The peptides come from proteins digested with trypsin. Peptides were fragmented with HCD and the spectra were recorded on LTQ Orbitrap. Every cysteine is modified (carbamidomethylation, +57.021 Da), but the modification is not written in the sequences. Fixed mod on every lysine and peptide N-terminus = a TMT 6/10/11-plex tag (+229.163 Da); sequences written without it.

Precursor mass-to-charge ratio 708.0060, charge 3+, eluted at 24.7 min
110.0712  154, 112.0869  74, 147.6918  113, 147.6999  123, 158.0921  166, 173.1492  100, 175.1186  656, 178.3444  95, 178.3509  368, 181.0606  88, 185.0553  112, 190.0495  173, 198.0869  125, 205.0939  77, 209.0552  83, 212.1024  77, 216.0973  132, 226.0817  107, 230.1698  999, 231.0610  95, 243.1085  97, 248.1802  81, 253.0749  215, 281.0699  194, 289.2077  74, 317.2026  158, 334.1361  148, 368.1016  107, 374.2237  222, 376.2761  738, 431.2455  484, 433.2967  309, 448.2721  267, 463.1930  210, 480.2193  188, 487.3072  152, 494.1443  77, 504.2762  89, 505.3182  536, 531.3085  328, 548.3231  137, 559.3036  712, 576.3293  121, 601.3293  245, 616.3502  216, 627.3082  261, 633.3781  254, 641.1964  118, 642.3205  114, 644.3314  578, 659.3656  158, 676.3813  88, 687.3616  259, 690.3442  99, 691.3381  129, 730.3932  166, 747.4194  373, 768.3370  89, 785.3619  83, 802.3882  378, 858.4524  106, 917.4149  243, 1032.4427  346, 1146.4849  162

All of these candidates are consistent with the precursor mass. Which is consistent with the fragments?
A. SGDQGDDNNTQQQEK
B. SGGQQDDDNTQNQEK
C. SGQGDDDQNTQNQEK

SGGQQDDDNTQNQEK, option B. b and y ions with a match: 5 for A, 13 for B and 9 for C.

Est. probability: 0.99
Peaks accounted for: internal-NT-H2O 198.0869, internal-NT 216.0973, tag ion 230.1698, internal-DD 231.0610, internal-QN 243.1085, a1 289.2077, b1 317.2026, b2 374.2237, y1 376.2761, b3 431.2455, y2-H2O 487.3072, y2 505.3182, a4 531.3085, b4 559.3036, y3-NH3 616.3502, y3 633.3781, a5 659.3656, b5 687.3616, y4-NH3 730.3932, y4 747.4194, b6-NH3 785.3619, b6 802.3882, y5-NH3 858.4524, b7 917.4149, b8 1032.4427, b9 1146.4849